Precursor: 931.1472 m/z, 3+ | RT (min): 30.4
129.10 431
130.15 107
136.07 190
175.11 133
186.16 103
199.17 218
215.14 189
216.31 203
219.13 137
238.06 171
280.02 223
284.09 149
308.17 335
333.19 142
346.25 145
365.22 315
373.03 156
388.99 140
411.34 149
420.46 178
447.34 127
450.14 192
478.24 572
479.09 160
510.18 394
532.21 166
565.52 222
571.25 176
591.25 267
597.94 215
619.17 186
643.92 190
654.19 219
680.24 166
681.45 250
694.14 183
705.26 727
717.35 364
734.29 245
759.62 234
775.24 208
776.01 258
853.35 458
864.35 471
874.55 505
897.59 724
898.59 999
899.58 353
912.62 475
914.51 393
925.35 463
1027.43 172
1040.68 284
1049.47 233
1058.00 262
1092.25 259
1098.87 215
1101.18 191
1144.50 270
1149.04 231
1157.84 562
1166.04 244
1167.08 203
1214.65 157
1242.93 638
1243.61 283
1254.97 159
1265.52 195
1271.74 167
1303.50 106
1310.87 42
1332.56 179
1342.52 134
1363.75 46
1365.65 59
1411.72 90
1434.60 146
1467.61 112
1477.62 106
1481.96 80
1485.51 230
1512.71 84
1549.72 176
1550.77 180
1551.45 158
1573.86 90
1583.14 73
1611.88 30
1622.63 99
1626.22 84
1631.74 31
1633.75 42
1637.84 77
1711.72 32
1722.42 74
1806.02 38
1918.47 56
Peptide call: LGHGLLSGEYSKPALEKDSDIAPEHK
Estimated confidence: strong, 90%
Theoretical neutral mass: 2790.4188 Da | Error: +0.3 ppm | Matched intensity: 38% | Cleavages seen: 13 of 25 | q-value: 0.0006 | Source protein: Ubiquitin carboxyl-terminal hydrolase (usp5.L, Q6AX35) | Protein positions: 379-404 | Protein's organism: Xenopus laevis | Precursor neutral mass: 2790.420 Da | Stretches of unproven order: L1-G2, G8-E9, S11-K12, A14-D20, I21-A22, P23-E24, H25-K26
Assignments: y2 = 284.09 | y4 = 510.18 | y14 = 1549.72 | y14++ = 775.24 | y19++ = 1058.00 | y20++ = 1101.18 | y21++ = 1157.84 | y23++ = 1242.93 | y24+++ = 874.55 | b3 = 308.17 | b4 = 365.22 | b5 = 478.24 | b6 = 591.25 | b9 = 864.35 | b10 = 1027.43 | b13+++ = 447.34 | b20++ = 1049.47 | b24++ = 1254.97 | y1-H2O = 129.10 | y12-H2O = 1363.75 | b8-H2O = 717.35 | b20-H2O++ = 1040.68 | a3 = 280.02 | y6 or b20-H2O+++ = 694.14 | p-H2O+++ = 925.35 | imm. Y = 136.07 | b5 13C = 479.09 | y14 13C = 1550.77

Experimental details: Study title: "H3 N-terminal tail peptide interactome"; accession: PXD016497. The sample was obtained from Xenopus laevis. Experimental condition: material: egg extract; extract: biotinylated H3.3 N-terminal tail peptide pull-down, streptavidin beads. Enzymatic digestion was performed using trypsin. Instrument: Orbitrap Fusion; fragmentation: HCD. Fragments were measured at unit resolution, so match them within 0.5 m/z.